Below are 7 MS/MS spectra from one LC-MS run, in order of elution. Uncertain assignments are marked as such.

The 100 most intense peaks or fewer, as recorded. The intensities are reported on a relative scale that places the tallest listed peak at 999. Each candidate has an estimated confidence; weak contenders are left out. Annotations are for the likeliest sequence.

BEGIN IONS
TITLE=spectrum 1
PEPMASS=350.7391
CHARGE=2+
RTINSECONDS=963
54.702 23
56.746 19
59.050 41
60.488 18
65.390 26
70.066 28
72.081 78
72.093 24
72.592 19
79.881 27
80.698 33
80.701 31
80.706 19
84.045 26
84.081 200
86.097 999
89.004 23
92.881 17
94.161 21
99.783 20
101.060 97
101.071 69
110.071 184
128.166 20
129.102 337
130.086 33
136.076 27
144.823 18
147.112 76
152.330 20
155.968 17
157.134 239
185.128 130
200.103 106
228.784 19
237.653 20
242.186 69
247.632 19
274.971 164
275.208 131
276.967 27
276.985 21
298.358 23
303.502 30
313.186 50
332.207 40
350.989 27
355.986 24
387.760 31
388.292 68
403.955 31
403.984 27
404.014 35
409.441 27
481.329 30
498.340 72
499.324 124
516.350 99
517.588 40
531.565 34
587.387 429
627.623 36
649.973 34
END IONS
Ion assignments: nothing assigned
Candidate sequences: unassigned

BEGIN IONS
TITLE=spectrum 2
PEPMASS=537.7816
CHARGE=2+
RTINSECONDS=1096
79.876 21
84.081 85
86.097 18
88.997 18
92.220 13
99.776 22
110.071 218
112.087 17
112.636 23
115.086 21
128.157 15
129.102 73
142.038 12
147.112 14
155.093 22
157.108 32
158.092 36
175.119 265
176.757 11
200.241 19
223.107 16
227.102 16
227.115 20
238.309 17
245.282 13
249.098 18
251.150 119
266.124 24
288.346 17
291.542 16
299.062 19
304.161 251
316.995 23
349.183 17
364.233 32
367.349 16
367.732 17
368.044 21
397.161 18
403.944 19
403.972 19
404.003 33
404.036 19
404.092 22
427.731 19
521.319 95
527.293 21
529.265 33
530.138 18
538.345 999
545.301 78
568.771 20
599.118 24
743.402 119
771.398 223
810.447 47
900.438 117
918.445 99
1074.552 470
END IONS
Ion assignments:
- y1 +R, 175.119
- y2 +E, 304.161
- b6, 771.398
- b7 +E, 900.438
- y1-H2O, 157.108
- y1-NH3, 158.092
- b2-NH3, 227.102
- a6, 743.402
- p, 1074.552
- imm. K-NH3, 84.081
- imm. L/I, 86.097
- imm. R-NH3, 112.087
Candidate sequences:
* KDREEIER (weak)

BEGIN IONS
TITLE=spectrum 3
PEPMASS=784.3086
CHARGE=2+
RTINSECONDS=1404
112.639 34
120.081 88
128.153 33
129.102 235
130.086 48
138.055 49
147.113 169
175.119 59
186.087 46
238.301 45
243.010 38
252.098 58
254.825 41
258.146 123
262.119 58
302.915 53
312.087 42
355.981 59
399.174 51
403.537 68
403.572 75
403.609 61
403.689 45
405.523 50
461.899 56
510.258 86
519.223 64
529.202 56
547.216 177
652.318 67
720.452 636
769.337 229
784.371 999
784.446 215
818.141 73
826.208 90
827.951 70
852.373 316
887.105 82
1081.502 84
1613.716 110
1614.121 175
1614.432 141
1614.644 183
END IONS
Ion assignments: nothing assigned
Candidate sequences: unassigned

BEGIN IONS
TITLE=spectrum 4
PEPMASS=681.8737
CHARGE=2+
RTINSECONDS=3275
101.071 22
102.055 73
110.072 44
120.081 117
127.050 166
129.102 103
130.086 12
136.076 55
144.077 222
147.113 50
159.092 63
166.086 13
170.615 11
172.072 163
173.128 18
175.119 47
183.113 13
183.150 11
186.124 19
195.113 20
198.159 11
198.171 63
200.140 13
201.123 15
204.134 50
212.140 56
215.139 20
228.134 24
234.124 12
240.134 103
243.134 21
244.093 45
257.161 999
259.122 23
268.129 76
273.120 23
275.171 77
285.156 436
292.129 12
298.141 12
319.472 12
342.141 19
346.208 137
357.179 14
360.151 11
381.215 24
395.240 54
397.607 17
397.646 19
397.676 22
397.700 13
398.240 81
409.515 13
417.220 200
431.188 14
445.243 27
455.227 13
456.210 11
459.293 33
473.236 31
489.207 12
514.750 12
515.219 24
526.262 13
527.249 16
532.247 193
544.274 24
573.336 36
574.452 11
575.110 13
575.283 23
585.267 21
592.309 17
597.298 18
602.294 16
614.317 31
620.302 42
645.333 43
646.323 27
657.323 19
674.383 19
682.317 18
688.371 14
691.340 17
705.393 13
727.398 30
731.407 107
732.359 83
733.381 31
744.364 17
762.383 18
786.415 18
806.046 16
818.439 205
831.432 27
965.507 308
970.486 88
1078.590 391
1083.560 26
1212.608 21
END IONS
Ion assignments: nothing assigned
Candidate sequences: unknown
Several fragments fit a peptide of similar m/z: KLEQDINELEVSLDGANR (3+, m/z 681.68): y1 175.119, y4 417.220, y5 532.247, b5 614.317, y6 645.333, b6 727.398, y7 732.359, y8 831.432, b8 970.486, b10 1212.608

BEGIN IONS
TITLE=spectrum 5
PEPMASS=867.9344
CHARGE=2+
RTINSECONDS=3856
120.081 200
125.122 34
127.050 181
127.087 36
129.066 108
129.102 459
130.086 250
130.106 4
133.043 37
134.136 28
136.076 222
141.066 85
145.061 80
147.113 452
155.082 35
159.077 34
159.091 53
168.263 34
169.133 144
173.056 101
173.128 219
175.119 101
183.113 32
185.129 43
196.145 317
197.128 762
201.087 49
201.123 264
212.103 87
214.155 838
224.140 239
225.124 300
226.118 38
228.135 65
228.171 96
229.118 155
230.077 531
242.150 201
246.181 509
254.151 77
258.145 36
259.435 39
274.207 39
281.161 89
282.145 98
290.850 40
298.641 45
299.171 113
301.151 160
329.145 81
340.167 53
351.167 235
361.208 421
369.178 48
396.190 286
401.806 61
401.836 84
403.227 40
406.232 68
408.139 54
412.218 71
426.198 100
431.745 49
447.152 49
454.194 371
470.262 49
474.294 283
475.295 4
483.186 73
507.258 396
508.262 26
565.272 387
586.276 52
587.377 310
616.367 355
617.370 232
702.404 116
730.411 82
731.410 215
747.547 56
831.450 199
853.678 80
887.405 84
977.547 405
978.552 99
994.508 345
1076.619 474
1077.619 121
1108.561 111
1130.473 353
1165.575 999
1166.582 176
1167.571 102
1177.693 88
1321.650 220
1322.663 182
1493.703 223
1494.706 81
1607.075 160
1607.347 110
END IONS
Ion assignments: nothing assigned
Candidate sequences: no reliable match

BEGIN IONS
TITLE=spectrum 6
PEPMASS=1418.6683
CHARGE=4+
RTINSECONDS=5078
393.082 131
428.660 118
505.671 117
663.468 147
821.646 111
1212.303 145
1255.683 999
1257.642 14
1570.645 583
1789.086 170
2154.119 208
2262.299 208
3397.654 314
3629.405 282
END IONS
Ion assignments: nothing assigned
Candidate sequences: no reliable match

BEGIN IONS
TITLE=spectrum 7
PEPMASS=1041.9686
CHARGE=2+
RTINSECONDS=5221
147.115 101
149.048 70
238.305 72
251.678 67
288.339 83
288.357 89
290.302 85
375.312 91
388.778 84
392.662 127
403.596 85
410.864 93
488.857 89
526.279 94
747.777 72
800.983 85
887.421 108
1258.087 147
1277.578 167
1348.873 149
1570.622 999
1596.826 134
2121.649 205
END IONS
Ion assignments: nothing assigned
Candidate sequences: no confident match

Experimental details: The biological material was derived from Schistosoma mansoni. Conditions of this sample: material: esophageal fragment; time: adult, 45 days after mouse infection. Proteolysis: trypsin.